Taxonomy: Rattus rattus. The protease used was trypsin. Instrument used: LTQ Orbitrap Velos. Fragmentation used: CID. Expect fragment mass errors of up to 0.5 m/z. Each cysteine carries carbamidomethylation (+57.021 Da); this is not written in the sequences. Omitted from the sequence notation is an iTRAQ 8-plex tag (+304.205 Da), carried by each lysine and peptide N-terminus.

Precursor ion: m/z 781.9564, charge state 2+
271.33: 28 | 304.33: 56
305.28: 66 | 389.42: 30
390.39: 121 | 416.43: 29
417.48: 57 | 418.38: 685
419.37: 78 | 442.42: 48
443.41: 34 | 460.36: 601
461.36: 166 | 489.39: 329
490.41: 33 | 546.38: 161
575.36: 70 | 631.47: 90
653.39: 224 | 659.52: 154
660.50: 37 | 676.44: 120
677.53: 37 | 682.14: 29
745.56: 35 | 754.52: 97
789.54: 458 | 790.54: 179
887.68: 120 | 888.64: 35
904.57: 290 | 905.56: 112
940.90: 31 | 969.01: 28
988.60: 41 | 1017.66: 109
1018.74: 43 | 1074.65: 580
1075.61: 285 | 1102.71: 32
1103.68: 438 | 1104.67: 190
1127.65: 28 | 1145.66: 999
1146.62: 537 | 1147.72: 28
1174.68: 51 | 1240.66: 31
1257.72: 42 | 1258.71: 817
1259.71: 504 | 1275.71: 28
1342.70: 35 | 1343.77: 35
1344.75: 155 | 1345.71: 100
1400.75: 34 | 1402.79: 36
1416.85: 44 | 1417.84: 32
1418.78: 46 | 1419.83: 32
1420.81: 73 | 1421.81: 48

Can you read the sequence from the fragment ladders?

Given a precursor m/z of 781.9564 and a charge of 2+, the neutral mass equals 1561.898 Da.

y ions: C-terminus first, starting mass water plus a proton (19.018):
y? 389.42: +370.40 = a gap of unknown composition
y? 460.36: +70.94 = A
y? 575.36: +115.00 = D
y? 676.44: +101.08 = T
y? 789.54: +113.10 = L/I
y? 904.57: +115.03 = D
y? 1017.66: +113.09 = L/I
y? 1074.65: +56.99 = G
y? 1145.66: +71.01 = A
Between the last y ion and the whole peptide (MH+): 417.25 = L/I with the terminal +304.21

Start at 1.007 (a proton) and follow the b series from the N-terminus:
b1 418.38: +417.37 = L/I with the terminal +304.21
b2 489.39: +71.01 = A
b3 546.38: +56.99 = G
b4 659.52: +113.14 = L/I
b6 887.68: +228.16 = tentatively D + L/I, or E + V, or M + P, or N + N, order unknown
b7 988.60: +100.92 = T
b8 1103.68: +115.08 = D
b9 1174.68: +71.00 = A
b10 1275.71: +101.03 = T
Subtract the last b ion from the whole peptide (MH+, less water): 269.18 = tentatively L/I + R, order unknown

The steps fix LAGLDLTDAT[gap 269.18], where a mass stands for residues that they leave open. Read L as L or I.

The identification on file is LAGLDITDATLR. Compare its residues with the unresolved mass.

269.18 Da is LR, whose residues add up to 269.185.
The peptide's calculated mass is 1561.898 Da.

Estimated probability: 0.99
Peaks accounted for: 1145.66 -> y11, 418.38 -> b1, 460.36 -> y4, 1074.65 -> y10, 1146.62 -> y11 iso1, 789.54 -> y7, 1103.68 -> b8, 489.39 -> b2, 904.57 -> y8, 1075.61 -> y10 iso1, 1104.67 -> b8 iso1, 790.54 -> y7 iso1, 546.38 -> b3, 659.52 -> b4, 390.39 -> a1, 887.68 -> b6, 676.44 -> y6, 905.56 -> y8 iso1, 1017.66 -> y9, 631.47 -> a4, 419.37 -> b1 iso1, 575.36 -> y5, 1174.68 -> b9, 442.42 -> y4-H2O, 1018.74 -> y9 iso1, 1257.72 -> b10-H2O, 988.60 -> b7, 677.53 -> y6 iso1, 660.50 -> b4 iso1, 888.64 -> b6 iso1, 490.41 -> b2 iso1, 389.42 -> y3, 1127.65 -> y11-H2O, 1275.71 -> b10, 271.33 -> y2-NH3